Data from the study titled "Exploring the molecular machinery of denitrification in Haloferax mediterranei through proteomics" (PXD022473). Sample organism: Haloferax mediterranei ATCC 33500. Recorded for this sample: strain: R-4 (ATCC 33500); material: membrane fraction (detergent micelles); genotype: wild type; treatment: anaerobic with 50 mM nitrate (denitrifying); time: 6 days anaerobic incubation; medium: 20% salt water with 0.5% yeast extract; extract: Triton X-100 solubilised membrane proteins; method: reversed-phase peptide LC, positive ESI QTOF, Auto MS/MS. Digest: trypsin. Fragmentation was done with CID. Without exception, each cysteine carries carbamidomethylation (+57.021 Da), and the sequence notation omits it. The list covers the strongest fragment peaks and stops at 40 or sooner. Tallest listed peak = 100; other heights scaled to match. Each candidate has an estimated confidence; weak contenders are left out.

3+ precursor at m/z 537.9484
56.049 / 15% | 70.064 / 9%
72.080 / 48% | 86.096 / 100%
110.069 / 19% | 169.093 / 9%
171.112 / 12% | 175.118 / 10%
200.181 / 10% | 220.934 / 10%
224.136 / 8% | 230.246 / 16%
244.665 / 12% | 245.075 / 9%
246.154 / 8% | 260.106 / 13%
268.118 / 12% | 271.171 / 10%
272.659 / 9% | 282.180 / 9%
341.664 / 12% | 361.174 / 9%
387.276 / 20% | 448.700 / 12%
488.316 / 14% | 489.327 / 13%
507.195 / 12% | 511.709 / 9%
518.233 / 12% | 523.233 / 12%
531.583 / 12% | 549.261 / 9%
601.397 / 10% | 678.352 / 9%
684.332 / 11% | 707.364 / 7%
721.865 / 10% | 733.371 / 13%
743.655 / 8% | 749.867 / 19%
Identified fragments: 175.118 y1 +R | 387.276 y3 +VL | 488.316 y4 +T | 244.665 y4++ | 601.397 y5 +I | 749.867 y14++ | 171.112 b2 +LG | 448.700 b9++ | 72.080 immonium V | 86.096 immonium L/I | 110.069 immonium H
ID: LGEAMHAADDITVLR 0.90
Modified residues: none
Formula: C68H114N20O23S
Monoisotopic mass: 1610.8086 Da
Matched intensity: 48%
Bond coverage: 7 of 14
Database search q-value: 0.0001
Source protein: ABC transporter ATP-binding protein (rbsA, I3R4M4)
Location: 202-216
Protein's organism: Haloferax mediterranei
Stretches of unproven order: E3-D9, V13-L14